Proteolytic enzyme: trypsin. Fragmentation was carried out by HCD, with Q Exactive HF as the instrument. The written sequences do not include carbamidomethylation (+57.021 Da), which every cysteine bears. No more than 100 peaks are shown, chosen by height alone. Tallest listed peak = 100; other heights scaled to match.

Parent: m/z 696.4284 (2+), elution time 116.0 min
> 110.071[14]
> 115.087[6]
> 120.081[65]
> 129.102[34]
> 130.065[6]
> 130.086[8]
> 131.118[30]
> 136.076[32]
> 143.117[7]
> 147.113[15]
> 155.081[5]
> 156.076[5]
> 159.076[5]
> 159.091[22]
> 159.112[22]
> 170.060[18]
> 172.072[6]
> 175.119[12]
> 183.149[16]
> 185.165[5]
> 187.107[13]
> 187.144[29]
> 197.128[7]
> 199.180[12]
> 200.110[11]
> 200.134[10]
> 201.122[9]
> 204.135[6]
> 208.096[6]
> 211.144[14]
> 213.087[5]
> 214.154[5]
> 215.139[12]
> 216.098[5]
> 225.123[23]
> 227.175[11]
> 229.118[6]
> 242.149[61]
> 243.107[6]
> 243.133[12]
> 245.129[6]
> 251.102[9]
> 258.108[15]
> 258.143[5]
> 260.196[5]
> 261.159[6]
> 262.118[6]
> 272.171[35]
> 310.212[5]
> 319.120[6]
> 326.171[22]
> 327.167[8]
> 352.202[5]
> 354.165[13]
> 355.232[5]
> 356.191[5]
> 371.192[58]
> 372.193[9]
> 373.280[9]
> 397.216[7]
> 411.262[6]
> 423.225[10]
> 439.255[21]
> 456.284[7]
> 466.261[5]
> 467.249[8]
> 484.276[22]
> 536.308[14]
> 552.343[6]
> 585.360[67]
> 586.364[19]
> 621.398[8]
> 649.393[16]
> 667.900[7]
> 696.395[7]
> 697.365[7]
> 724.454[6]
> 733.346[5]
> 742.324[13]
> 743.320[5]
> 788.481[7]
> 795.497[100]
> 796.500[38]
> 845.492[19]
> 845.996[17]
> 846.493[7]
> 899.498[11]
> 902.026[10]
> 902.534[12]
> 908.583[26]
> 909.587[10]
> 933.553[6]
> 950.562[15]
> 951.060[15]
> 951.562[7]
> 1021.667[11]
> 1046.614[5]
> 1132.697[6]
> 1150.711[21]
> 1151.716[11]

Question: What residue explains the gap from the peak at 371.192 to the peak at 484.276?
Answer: Observed 113.084, residue mass 113.084, matched to leucine or isoleucine (L/I).

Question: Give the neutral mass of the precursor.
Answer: 1390.842 Da, which is the difference m/z − 1.00728 multiplied by 2.

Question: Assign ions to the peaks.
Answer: 147.11 y1; 260.20 y2; 373.28 y3; 585.36 y5; 795.50 y7; 908.58 y8; 1021.67 y9; 1150.71 y10; 242.15 b2; 371.19 b3; 484.28 b4; 129.10 y1-H2O; 130.09 y1-NH3; 1132.70 y10-H2O; 225.12 b2-NH3; 354.17 b3-NH3; 466.26 b4-H2O; 467.25 b4-NH3; 214.15 a2; 456.28 a4; 326.17 internal LPD; 423.23 internal PLPD; 439.26 internal LPDL; 536.31 internal PLPDL; 649.39 internal PLPDLL; 372.19 b3 isotope; 586.36 y5 isotope; 796.50 y7 isotope; 909.59 y8 isotope; 1151.72 y10 isotope

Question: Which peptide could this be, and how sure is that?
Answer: {"LQELLPLPDLLK": "99%"}

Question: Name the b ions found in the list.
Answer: b2, b3 and b4.

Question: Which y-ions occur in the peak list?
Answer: y1, y2, y3, y5, y7, y8, y9 and y10.

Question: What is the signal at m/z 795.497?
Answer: You are looking at y7 at m/z 795.497, which corresponds to the last 7 residues (PLPDLLK), charge 1+.